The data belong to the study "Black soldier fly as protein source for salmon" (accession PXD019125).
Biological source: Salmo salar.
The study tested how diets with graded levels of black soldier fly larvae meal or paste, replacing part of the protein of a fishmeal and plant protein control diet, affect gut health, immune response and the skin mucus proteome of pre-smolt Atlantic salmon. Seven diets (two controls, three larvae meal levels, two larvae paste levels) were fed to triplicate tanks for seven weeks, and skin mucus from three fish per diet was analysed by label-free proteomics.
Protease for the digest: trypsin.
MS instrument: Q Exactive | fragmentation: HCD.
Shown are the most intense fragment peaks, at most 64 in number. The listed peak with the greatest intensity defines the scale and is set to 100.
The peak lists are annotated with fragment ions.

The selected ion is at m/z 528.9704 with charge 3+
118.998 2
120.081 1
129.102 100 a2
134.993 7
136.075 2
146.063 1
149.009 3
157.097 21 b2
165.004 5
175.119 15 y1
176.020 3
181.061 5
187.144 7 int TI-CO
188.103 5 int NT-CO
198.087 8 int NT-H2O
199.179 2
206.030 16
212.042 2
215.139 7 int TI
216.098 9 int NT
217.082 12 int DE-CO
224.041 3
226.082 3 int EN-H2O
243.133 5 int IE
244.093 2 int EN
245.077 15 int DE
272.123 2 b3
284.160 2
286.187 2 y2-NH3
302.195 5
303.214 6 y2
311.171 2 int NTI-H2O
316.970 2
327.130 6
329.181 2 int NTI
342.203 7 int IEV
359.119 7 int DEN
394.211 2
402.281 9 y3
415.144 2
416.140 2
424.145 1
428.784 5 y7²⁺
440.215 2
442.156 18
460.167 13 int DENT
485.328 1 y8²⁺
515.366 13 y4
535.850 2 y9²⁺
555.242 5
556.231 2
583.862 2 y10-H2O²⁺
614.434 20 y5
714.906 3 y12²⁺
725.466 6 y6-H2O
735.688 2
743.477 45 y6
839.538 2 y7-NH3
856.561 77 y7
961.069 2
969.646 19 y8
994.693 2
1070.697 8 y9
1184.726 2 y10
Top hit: GVDENTIIEVLVKR, 99%
Calculated monoisotopic mass: 1583.8883 Da; Intensity explained: 82%; Protein: Annexin (LOC106585707, A0A1S3PH49); Protein's organism: Salmo salar; Order not shown by the fragments: G1-V2